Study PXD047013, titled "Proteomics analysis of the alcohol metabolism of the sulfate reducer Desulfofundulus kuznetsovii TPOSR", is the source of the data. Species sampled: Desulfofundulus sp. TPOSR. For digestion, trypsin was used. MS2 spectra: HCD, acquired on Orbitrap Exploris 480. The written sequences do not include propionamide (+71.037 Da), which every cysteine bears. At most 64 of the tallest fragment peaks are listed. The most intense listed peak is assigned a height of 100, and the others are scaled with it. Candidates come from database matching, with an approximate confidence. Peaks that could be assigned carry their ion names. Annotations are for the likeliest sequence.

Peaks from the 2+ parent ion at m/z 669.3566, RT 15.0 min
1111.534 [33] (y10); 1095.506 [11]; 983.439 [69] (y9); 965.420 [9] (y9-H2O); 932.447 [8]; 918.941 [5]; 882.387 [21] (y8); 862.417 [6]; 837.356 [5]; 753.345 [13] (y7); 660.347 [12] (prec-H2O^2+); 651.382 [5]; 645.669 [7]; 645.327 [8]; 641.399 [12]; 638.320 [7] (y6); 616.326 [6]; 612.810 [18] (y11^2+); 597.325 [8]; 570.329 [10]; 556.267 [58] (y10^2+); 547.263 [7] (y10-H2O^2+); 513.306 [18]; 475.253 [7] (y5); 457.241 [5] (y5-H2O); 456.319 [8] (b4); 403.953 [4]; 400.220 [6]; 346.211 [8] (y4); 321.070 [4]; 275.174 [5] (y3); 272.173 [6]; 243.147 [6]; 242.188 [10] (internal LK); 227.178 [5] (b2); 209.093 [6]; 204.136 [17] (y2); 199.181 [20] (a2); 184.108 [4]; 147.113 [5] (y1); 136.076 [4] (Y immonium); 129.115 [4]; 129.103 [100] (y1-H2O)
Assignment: LLKTEDYEAAGK (very strong, 99%)
Formula: C59H96N14O21 | Monoisotopic mass: 1336.6874 Da | Mass error: +8.4 ppm | Explained intensity: 75% | Bond coverage: 11 of 11 | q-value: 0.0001 | From protein: Acetoin utilization deacetylase AcuC (SAMN02745219_02675, A0A1M6JR17) | Residues: 198-209 | Order taken from the database: none